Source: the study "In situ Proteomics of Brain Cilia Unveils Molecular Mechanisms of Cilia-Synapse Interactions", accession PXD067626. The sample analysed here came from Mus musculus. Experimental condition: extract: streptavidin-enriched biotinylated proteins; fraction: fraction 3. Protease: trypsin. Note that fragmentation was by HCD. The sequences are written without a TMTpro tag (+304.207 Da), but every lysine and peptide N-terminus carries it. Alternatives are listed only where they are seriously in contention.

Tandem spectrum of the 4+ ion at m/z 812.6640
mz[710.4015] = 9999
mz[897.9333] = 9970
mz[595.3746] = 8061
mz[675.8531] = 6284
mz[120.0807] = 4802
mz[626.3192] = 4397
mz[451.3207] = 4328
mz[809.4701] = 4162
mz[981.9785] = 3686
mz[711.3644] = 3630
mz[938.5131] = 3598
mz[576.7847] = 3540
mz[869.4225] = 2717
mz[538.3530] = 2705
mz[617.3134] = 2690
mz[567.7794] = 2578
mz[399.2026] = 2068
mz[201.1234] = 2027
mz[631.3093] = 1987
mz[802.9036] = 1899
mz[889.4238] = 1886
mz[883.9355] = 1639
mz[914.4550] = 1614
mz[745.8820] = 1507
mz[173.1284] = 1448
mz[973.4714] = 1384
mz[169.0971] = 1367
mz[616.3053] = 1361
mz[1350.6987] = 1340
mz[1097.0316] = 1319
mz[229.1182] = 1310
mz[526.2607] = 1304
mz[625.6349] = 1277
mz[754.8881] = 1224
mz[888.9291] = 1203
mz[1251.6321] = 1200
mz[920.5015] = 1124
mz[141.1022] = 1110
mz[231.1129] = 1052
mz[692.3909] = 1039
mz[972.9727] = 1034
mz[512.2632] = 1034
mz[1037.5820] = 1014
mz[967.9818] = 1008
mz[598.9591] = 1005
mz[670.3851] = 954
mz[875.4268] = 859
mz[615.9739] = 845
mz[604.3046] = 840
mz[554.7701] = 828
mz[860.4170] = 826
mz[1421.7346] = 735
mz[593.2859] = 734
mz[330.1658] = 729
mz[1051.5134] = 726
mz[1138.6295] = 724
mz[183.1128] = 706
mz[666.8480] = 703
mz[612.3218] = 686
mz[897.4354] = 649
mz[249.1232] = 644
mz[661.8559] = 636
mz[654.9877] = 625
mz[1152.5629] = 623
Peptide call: LHDEDHTVVASNN[+0.9840]GPAFTVEVDGSK
ID confidence: strong, 85%
Other contenders: LHDEDHTVVASN[+0.9840]NGPAFTVEVDGSK [very weak, 15%]
Modified residues: deamidation on N13
Formula: C128[13C]14H221N33[15N]4O49
Calculated mass: 3246.6290 Da
Intensity explained: 86%
Bond coverage: 20 of 24
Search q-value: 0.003
Taxon: Mus musculus
Order not fixed by the main ion series: L1-D3, E4-D5, N12-N13
Peaks accounted for for the first candidate:
- imm(F), 120.0807
- int. PA-CO, 141.1022
- int. PA, 169.0971
- int. TV-CO, 173.1284
- int. TV-H2O, 183.1128
- int. TV, 201.1234
- int. VE, 229.1182
- int. FT-H2O, 231.1129
- int. FT, 249.1232
- int. TVE, 330.1658
- y1, 451.3207
- b6++, 526.2607
- y2, 538.3530
- b7-H2O++, 567.7794
- b7++, 576.7847
- y3, 595.3746
- b14+++, 598.9591
- b8-H2O++, 617.3134
- b8++, 626.3192
- b15+++, 631.3093
- b16+++, 654.9877
- b9-H2O++, 666.8480
- b3, 670.3851
- b9++, 675.8531
- y4-H2O, 692.3909
- y4, 710.4015
- b11-H2O++, 745.8820
- b11++, 754.8881
- b12-H2O++, 802.9036
- y5, 809.4701
- b13-H2O++, 860.4170
- b13++, 869.4225
- b14-H2O++, 888.9291
- b14-NH3++, 889.4238
- b14++, 897.9333
- b5, 914.4550
- y6-H2O, 920.5015
- y6, 938.5131
- b16-H2O++, 972.9727
- b16-NH3++, 973.4714
- b16++, 981.9785
- y7, 1037.5820
- b6, 1051.5134
- b18-H2O++, 1097.0316
- y8, 1138.6295
- b7, 1152.5629
- b8, 1251.6321
- b9, 1350.6987
- b10, 1421.7346